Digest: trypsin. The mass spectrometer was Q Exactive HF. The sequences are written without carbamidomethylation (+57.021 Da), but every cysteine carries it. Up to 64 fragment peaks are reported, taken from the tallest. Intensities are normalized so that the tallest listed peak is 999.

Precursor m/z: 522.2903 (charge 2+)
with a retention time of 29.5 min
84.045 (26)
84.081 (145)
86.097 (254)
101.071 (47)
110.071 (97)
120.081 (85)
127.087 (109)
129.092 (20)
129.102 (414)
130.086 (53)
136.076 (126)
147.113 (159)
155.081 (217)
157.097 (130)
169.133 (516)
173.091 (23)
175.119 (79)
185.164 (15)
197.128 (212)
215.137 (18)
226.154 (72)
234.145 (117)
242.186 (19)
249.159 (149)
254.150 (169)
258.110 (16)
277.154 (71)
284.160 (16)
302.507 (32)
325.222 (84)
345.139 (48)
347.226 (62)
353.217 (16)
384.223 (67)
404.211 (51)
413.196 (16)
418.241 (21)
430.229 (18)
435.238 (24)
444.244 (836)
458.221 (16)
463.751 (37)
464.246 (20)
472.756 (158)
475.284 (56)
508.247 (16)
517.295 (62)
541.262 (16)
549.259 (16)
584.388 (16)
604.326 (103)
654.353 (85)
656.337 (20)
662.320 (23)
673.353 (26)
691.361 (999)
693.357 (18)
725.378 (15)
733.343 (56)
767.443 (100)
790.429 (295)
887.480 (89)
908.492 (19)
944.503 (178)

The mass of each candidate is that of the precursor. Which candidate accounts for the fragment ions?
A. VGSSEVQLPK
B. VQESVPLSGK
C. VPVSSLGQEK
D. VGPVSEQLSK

D, namely VGPVSEQLSK. Matched b and y ions by option: 7 for A, 3 for B, 5 for C and 14 for D.

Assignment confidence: confident
Assignments: 691.36 is y6, 444.24 is y8(2+), 169.13 is PV-CO internal, 129.10 is a2, 790.43 is y7, 86.10 is immonium L/I, 155.08 is GP internal, 197.13 is PV internal, 944.50 is y9, 254.15 is b3, 147.11 is y1, 472.76 is y9(2+), 84.08 is immonium K-NH3, 157.10 is b2, 234.15 is y2, 127.09 is GP-CO internal, 604.33 is y5, 887.48 is y8, 325.22 is a4, 226.15 is a3, 347.23 is y3, 475.28 is y4, 130.09 is y1-NH3, 345.14 is SEQ internal, 101.07 is immonium Q, 463.75 is y9-H2O(2+), 673.35 is y6-H2O, 84.05 is immonium E-H2O, 435.24 is y8-H2O(2+), 464.25 is y9-NH3(2+), 353.22 is b4, 458.22 is SEQL internal, 284.16 is PVS internal, 258.11 is EQ internal, 541.26 is PVSEQ internal